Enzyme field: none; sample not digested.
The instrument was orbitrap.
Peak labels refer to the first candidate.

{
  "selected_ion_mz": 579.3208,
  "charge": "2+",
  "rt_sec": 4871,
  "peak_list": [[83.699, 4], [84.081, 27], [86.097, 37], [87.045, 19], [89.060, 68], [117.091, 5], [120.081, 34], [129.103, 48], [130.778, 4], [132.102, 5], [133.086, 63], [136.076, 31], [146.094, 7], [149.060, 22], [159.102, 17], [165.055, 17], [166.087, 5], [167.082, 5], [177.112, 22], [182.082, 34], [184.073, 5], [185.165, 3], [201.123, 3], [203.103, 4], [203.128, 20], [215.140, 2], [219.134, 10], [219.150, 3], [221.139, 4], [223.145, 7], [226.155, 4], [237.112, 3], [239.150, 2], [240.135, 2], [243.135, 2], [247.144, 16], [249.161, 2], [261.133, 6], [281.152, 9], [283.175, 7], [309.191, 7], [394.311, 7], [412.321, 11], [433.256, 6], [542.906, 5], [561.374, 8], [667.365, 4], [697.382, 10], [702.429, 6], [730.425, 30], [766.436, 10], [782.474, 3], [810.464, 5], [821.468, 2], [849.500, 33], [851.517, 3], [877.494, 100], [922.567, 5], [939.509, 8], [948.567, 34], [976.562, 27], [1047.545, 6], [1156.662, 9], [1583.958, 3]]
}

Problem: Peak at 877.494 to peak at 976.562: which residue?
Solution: Taking the difference yields 99.068, in agreement with valine (V), residue mass 99.068.

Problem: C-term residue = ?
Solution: Tyrosine [Y].

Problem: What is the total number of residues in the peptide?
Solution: It contains 9 residues.

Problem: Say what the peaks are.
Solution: 182.082 y1 +Y, 281.152 y2 +V, 433.256 b3 +YLR, 730.425 b6 +PSL, 877.494 b7 +F, 976.562 b8 +V, 249.161 a2, 702.429 a6, 849.500 a7, 948.567 a8, 86.097 Imm-L/I, 120.081 Imm-F, 136.076 Imm-Y

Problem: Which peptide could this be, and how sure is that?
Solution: YLRPSLFVY [high]

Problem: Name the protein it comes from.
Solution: X-ray repair cross-complementing protein 6 (XRCC6, P12956), residues 361 to 369.